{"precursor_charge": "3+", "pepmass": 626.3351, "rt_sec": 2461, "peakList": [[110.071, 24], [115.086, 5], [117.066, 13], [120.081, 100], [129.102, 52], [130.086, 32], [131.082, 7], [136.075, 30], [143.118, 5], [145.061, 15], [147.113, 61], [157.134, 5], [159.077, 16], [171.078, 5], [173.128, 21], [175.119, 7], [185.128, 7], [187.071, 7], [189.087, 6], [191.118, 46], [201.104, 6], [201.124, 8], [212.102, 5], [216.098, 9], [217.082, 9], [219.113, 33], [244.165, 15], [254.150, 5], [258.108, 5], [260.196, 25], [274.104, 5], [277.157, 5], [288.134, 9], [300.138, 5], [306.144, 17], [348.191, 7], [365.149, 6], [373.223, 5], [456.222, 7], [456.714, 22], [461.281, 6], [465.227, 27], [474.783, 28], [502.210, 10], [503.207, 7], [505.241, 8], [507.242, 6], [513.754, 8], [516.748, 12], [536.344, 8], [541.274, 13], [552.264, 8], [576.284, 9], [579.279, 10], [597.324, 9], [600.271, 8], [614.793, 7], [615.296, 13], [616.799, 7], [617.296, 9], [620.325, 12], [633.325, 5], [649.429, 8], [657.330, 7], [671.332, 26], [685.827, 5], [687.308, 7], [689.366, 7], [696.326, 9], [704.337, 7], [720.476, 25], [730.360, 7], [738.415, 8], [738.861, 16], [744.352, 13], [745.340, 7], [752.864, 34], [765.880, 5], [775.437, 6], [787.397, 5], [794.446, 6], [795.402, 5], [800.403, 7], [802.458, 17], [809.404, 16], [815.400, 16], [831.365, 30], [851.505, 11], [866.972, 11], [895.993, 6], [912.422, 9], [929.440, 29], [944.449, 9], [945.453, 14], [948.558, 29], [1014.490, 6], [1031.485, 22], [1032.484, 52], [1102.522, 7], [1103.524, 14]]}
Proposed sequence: SGEQERKNPMALYILK
Estimated confidence: 99%
Mods: none
Molecular formula: C82H137N23O25S
Error: -2.2 ppm
Cleavages seen: 14 of 15
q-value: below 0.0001
Precursor neutral mass: 1875.983 Da
Ions assigned: 147.113 = y1, 129.102 = y1-H2O, 752.864 = b13++, 130.086 = y1-NH3, 136.075 = immonium Y, 948.558 = y8, 929.440 = b8, 474.783 = y8++, 465.227 = b8++, 671.332 = b12++, 260.196 = y2, 456.714 = b8-NH3++, 802.458 = y13++, 815.400 = b7, 809.404 = b14++, 159.077 = int(GE-CO), 145.061 = b2, 744.352 = b13-NH3++, 117.066 = a2, 620.325 = precursor-H2O+++, 866.972 = y14++, 851.505 = y7, 579.279 = b10++, 597.324 = y15+++, 576.284 = int(PMALY), 912.422 = b8-NH3, 738.415 = y12++, 513.754 = b9++, 536.344 = y4, 649.429 = y5, 505.241 = b9-NH3++, 800.403 = b14-H2O++, 614.793 = b11++, 689.366 = int(PMALYI), 187.071 = int(GE), 687.308 = b6, 185.128 = int(AL), 456.222 = b8-H2O++, 348.191 = int(ALY), 258.108 = int(EQ), 277.157 = int(LY), 300.138 = int(PMA), 157.134 = int(AL-CO), 212.102 = int(NP), 274.104 = b3

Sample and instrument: The study covers Homo sapiens and Mus musculus. Recorded for this sample: strain: C57BL/6; material: cerebellum; genotype: wild type; extract: whole tissue lysate (8 M urea); method: Orbitrap Exploris 480. Protease for the digest: trypsin. Fragmented by HCD.